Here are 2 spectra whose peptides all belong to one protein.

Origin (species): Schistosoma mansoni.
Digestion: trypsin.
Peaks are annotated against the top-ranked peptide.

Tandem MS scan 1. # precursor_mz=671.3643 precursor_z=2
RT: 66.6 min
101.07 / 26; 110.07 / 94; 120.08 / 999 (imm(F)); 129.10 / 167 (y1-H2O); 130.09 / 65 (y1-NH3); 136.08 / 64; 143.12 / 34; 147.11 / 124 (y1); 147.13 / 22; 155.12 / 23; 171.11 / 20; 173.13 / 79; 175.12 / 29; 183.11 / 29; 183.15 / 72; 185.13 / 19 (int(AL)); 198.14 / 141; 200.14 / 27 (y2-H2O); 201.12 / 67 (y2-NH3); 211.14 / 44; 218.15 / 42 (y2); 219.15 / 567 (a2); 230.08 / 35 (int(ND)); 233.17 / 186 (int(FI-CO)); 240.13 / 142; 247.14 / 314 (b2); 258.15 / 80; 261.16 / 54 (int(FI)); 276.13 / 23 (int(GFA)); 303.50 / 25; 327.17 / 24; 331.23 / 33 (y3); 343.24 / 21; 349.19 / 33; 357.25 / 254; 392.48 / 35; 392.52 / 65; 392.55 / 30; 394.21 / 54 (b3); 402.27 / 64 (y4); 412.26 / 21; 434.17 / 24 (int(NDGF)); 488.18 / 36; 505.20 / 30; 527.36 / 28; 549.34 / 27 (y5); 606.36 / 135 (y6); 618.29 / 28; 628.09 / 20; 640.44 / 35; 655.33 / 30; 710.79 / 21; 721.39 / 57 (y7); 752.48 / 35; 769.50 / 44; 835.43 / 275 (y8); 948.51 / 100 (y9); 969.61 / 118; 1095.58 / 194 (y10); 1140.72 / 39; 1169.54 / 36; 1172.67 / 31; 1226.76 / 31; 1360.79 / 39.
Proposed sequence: FVFINDGFALAK
Conf.: 0.99
Other contenders: none close
Likely co-fragmented peptide: LSGLSIQIGLPIK (2+, m/z 669.92): b3 258.15, y3 357.25, y5 527.36, y6 640.44

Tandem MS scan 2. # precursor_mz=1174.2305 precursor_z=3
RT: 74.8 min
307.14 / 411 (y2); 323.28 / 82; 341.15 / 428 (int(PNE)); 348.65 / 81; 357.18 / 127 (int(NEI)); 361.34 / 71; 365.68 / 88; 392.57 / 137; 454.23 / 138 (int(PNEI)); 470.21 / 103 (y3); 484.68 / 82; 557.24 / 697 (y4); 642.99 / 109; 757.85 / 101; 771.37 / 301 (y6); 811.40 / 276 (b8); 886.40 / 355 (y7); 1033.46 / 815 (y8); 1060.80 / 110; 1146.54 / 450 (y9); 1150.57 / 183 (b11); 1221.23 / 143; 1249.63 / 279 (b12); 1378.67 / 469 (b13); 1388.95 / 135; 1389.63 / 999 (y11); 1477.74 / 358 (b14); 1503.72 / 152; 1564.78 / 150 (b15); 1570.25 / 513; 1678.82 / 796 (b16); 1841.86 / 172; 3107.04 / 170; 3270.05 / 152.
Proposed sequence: LDALSSSHPIEVEVSNPNEINEIFDTISYC(+57.02)K
Conf.: 0.99
Other contenders: none close

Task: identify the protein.
Aminopeptidase (A0A3Q0KJ48).

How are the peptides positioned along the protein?
LDALSSSHPIEVEVSNPNEINEIFDTISYCK (359-389), FVFINDGFALAK (573-584).

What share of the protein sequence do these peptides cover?
Of the 892 residues in the protein, the peptides cover 43, or 5%.